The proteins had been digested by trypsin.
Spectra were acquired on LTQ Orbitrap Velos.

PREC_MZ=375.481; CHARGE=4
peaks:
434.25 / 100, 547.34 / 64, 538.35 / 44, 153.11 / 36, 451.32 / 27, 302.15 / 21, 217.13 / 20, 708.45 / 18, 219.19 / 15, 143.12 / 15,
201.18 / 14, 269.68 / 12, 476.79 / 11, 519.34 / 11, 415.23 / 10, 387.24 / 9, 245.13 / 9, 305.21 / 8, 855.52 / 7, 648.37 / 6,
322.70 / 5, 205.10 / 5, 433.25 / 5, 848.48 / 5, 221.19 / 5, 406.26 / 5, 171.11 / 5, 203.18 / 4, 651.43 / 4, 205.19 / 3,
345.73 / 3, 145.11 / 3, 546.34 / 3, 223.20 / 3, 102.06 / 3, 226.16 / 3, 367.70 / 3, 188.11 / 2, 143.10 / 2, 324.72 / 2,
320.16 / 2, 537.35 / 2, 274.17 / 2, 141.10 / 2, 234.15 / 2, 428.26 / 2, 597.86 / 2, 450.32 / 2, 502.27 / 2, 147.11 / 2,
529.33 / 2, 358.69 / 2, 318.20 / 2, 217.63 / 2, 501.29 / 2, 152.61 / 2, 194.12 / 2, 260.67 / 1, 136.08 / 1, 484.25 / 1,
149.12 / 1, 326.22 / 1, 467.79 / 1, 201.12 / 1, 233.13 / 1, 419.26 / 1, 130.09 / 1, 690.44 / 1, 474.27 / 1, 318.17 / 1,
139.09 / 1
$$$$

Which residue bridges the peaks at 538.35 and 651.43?
With a residue mass of 113.08, leucine or isoleucine (L/I) matches the gap of 113.08.

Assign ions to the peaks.
y1 +K[iTRAQ8plex] (451.32), y1++ (226.16), y2 +S (538.35), y2++ (269.68), y3 +L (651.43), y3++ (326.22), y4 +G (708.45), y5 +F (855.52), y5++ (428.26), y6++ +P (476.79), b1 +[iTRAQ8plex]-E (434.25), b2 +L (547.34), b5 +PFG (848.48), y2-H2O++ (260.67), y4-H2O (690.44), y4-H2O++ (345.73), y5-H2O++ (419.26), y6-H2O++ (467.79), b2-H2O (529.33), a1 (406.26), a2 (519.34), int(GL-CO) (143.12), int(GL) (171.11), int(LS) (201.12), int(FG) (205.10), int(PF-CO) (217.13), int(PF) (245.13), int(PFG) (302.15), int(LPFG) (415.23), int(PFGLS) (502.27), E immonium (102.06), cleaved tag (305.21)

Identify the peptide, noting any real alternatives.
[iTRAQ8plex]-ELPFGLSK[iTRAQ8plex]
Chance of being right: 0.99

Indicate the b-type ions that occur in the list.
b1, b2 and b5.

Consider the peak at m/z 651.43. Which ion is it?
m/z 651.43 = y3; the last 3 residues (LSK), charge 1+.

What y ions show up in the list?
y1, y2, y3, y4, y5 and y6.